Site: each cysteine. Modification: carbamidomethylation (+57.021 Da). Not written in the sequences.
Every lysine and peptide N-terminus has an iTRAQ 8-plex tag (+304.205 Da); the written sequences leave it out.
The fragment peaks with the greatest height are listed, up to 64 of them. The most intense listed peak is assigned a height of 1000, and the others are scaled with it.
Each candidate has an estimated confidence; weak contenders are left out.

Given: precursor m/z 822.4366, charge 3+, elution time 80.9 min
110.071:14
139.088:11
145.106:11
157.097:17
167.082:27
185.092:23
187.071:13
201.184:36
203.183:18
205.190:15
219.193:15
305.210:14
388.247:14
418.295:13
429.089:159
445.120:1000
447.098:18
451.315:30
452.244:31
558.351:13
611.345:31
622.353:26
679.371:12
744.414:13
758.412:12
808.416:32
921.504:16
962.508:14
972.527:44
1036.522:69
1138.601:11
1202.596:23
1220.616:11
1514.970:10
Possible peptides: {"M(+15.99)GIGELDPSIAVGFFCK": "near certain"}
Modified residues: oxidation on M1; Monoisotopic mass: 2464.2956 Da; Share of listed intensity explained: 22%; Bond coverage: 11 of 16; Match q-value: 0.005; Protein match: Cysteine protease ATG4B (Atg4b, A0A0G2QC33); Location: 308-324; Measured neutral mass: 2464.288 Da
Marked peaks: 305.210: cleaved tag | 451.315: y1 | 452.244: b1 | 558.351: b3-CH4SO | 611.345: y2 | 622.353: b3 | 679.371: b4 | 744.414: b5-CH4SO | 758.412: y3 | 808.416: b5 | 921.504: b6 | 962.508: y5 | 972.527: b7-CH4SO | 1036.522: b7 | 1202.596: b9-H2O | 1220.616: b9

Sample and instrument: The sample is from Rattus rattus. Conditions of this sample: material: INS-1E insulinoma cells; strain: INS-1E. Proteolytic enzyme: trypsin. Fragmentation: HCD; instrument: LTQ Orbitrap Velos.